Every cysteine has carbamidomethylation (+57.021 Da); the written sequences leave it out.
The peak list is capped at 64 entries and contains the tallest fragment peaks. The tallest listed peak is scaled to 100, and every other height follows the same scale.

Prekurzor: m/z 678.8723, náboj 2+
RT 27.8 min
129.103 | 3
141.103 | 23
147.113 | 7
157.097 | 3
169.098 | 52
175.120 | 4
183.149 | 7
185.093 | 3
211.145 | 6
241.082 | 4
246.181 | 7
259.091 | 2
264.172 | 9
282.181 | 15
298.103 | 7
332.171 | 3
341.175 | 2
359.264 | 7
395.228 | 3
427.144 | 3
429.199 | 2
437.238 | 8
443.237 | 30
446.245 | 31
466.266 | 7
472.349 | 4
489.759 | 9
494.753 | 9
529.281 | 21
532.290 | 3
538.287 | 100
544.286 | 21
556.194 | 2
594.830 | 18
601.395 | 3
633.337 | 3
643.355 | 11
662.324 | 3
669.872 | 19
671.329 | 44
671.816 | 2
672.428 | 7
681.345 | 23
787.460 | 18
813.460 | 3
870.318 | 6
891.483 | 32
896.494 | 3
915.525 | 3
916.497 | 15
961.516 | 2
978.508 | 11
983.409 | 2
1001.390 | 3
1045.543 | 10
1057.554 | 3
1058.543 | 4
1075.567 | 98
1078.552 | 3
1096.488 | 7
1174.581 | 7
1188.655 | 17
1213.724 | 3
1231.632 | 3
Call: APLPSPLHTPGNR
Probability correct: 99%
Monoisotopic mass: 1355.7310 Da | Mass error: -0.7 ppm | Matched intensity: 75% | Bonds covered: 9 of 12 | From protein: Uncharacterized protein C8orf58 (C8orf58, Q8NAV2) | Species: Homo sapiens | Precursor neutral mass: 1355.730 Da | Residues whose order the peaks leave open: P6-L7, P10-N12
Assigned peaks: a2 = 141.103 | int PS-CO = 157.097 | b2 = 169.098 | y1 = 175.120 | int PL-CO = 183.149 | int PS = 185.093 | int PL = 211.145 | b3-H2O = 264.172 | b3 = 282.181 | y6-H2O^2 = 332.171 | y6^2 = 341.175 | int PLPS = 395.228 | y8-H2O^2 = 437.238 | y4 = 443.237 | y8^2 = 446.245 | b5 = 466.266 | y9^2 = 489.759 | y10-H2O^2 = 529.281 | int PSPLH = 532.290 | y10^2 = 538.287 | y5 = 544.286 | y11^2 = 594.830 | int PSPLHT = 633.337 | y12^2 = 643.355 | prec-H2O^2 = 669.872 | y6 = 681.345 | b8 = 813.460 | y8 = 891.483 | b9-H2O = 896.494 | y9 = 978.508 | y10-H2O = 1057.554 | y10-NH3 = 1058.543 | y10 = 1075.567 | y11 = 1188.655

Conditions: The sample derives from Homo sapiens. The protease here was trypsin. How were the ions fragmented? By HCD.